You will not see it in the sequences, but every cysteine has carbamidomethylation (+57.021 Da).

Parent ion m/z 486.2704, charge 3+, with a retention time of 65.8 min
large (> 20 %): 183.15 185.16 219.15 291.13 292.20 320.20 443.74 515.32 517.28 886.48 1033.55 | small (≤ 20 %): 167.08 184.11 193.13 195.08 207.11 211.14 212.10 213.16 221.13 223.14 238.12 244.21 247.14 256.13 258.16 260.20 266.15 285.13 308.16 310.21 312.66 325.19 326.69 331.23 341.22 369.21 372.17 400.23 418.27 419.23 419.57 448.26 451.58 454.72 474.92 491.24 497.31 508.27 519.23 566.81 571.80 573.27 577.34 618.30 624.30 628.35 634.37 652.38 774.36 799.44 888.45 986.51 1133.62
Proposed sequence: NPIVFSFHPSALK [firm]
Molecular formula: C70H105N17O17 | Calculated mass: 1455.7874 Da | Error: +1.3 ppm | Intensity explained: 69% | Bonds covered: 11 of 12 | Neutral mass: 1455.789 Da
What each peak is:
- y5, 515.32
- y9^2, 517.28
- int. PI-CO, 183.15
- y8, 886.48
- y8^2, 443.74
- y9, 1033.55
- int. IV-CO, 185.16
- int. VF-CO, 219.15
- y6, 652.38
- b3-NH3, 308.16
- int. PSA, 256.13
- b3, 325.19
- int. PI, 211.14
- int. PSAL, 369.21
- y6^2, 326.69
- y4, 418.27
- a2, 184.11
- b2-NH3, 195.08
- int. SFH, 372.17
- y5^2, 258.16
- y2, 260.20
- y7, 799.44
- y10^2, 566.81
- y7^2, 400.23
- b2, 212.10
- int. FSFH, 519.23
- int. IV, 213.16
- int. VF, 247.14
- int. FH, 285.13
- int. PIV, 310.21
- int. PSA-H2O, 238.12
- y9-H2O^2, 508.27
- y6-H2O, 634.37
- y3, 331.23
- y5-H2O, 497.31
- y12^3, 448.26

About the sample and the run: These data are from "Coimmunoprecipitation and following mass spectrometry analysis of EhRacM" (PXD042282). The sample comes from Entamoeba histolytica HM-1:IMSS. Sample details: strain: HM-1:IMSS; material: trophozoites; genotype: empty vector (pEhEx-HA mock); treatment: DSP crosslinking; medium: BIS medium; extract: anti-HA co-immunoprecipitation eluate. Enzyme: trypsin. Run on Orbitrap Fusion Lumos.